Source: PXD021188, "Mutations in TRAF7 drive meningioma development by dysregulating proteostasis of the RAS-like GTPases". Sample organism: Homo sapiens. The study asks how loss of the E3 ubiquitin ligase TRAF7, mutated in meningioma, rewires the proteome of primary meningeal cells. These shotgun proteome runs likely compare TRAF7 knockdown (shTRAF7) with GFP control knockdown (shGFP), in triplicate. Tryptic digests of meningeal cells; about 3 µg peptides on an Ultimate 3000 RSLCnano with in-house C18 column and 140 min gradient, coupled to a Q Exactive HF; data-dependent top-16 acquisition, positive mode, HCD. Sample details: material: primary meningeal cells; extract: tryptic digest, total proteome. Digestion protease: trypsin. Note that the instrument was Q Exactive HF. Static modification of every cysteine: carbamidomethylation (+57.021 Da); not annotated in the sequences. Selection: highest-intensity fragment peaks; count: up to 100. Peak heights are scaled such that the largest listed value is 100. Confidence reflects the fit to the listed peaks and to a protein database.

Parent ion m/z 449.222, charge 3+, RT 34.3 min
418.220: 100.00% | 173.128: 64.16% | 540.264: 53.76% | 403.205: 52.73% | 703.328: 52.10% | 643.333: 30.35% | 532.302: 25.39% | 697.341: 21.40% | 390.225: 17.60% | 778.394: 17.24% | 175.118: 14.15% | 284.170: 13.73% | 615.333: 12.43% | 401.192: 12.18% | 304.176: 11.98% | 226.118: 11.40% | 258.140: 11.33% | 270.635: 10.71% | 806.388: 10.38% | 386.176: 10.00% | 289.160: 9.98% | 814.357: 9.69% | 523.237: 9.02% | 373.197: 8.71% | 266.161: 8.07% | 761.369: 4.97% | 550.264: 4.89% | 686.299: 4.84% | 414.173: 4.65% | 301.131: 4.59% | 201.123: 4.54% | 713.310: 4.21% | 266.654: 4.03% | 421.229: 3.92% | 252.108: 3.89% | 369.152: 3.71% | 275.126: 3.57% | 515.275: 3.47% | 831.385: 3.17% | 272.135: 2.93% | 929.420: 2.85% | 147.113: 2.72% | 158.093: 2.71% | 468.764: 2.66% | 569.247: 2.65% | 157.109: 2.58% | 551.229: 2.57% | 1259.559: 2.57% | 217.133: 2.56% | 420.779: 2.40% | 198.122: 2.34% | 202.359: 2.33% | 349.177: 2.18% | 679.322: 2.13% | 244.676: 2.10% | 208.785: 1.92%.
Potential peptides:
* RFNPQYHNNR | 99%
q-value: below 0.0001
Measured neutral mass: 1344.644 Da
Ion assignments:
m/z 157.109: y1-H2O+
m/z 158.093: y1-NH3+
m/z 175.118: y1+
m/z 198.122: int PQ-CO
m/z 226.118: int PQ
m/z 252.108: int HN
m/z 258.140: b4++
m/z 270.635: y4++
m/z 272.135: y2-NH3+
m/z 289.160: y2+
m/z 301.131: int YH
m/z 304.176: b2+
m/z 386.176: y3-NH3+
m/z 390.225: a3+
m/z 401.192: b3-NH3+
m/z 403.205: y3+
m/z 418.220: b3+
m/z 515.275: b4+
m/z 523.237: y4-NH3+
m/z 540.264: y4+
m/z 615.333: a5+
m/z 643.333: b5+
m/z 686.299: y5-NH3+
m/z 703.328: y5+
m/z 778.394: a6+
m/z 806.388: b6+
m/z 814.357: y6-NH3+
m/z 831.385: y6+